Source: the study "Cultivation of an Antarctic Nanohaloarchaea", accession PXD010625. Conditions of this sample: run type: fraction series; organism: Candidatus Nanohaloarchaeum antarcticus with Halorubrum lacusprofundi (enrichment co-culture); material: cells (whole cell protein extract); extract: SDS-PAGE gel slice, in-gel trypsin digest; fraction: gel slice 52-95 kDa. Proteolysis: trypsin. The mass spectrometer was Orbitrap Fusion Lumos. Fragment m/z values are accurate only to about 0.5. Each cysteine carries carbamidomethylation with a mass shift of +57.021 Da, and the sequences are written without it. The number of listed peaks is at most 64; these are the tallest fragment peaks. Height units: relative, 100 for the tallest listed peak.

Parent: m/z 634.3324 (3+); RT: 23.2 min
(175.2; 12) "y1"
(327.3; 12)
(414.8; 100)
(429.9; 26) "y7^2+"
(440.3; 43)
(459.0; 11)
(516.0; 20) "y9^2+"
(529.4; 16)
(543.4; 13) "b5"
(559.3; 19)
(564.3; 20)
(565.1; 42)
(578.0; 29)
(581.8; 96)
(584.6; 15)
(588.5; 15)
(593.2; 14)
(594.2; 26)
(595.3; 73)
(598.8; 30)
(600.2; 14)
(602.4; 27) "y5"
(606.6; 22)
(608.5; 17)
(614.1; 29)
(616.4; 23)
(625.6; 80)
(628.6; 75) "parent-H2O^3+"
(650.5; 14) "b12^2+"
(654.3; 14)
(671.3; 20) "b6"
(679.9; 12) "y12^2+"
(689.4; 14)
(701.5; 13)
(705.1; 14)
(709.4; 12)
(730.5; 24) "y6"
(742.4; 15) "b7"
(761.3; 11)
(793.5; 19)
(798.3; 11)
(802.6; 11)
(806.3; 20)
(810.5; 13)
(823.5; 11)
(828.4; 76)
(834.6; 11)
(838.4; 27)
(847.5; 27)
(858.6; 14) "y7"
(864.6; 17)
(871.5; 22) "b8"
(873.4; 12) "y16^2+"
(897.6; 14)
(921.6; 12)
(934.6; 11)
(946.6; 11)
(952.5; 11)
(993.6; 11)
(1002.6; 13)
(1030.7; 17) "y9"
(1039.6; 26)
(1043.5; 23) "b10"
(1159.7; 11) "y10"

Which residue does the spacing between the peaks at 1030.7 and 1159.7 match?
The gap equals 129.0 and corresponds to glutamate (E), which has a residue mass of 129.0.

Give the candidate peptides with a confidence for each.
RSAVEQAEGDKQSNIIR (prob. 0.99)

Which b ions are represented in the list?
b5, b6, b7, b8, b10 and b12.

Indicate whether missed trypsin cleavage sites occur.
Yes, 2; the enzyme did not cut after R1 and K11.

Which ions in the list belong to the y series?
y1, y5, y6, y7, y9, y10, y12 and y16.

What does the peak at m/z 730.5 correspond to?
m/z 730.5 = y6; the last 6 residues (QSNIIR), charge 1+.